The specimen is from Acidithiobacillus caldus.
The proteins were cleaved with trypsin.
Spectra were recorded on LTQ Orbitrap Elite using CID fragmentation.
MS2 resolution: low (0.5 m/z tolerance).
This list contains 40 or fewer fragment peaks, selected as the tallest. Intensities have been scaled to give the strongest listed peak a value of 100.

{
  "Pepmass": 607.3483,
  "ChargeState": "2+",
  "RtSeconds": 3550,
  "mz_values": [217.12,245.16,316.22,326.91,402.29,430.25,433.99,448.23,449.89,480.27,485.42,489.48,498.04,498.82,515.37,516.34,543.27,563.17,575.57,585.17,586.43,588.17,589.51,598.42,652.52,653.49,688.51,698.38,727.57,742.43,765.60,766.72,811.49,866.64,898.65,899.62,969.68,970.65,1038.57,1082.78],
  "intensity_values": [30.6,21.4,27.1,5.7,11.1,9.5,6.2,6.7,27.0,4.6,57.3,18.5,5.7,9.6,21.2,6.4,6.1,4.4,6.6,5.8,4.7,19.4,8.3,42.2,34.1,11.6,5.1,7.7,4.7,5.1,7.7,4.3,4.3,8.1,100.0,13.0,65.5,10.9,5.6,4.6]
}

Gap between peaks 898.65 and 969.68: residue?
Subtraction gives 71.03, which matches the residue mass of alanine (A) (71.04).

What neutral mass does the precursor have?
With 1.00728 as the proton mass, (m/z − 1.00728) × 2 = 1212.682 Da.

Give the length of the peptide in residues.
Its length is 11 residues.

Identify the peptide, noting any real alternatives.
MIAPILEEVAK
Confidence in the match: high, 99%

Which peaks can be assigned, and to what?
y6 688.51
y8 898.65
y8(2+) 449.89
y9 969.68
y9(2+) 485.42
y10 1082.78
b2 245.16
b3 316.22
a2 217.12
parent-H2O(2+) 598.42
y8 isotope 899.62
y9 isotope 970.65

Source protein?
Thioredoxin (BAE27_12765, A0A1E7YK87), residues 38 to 48.

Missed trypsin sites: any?
None were missed.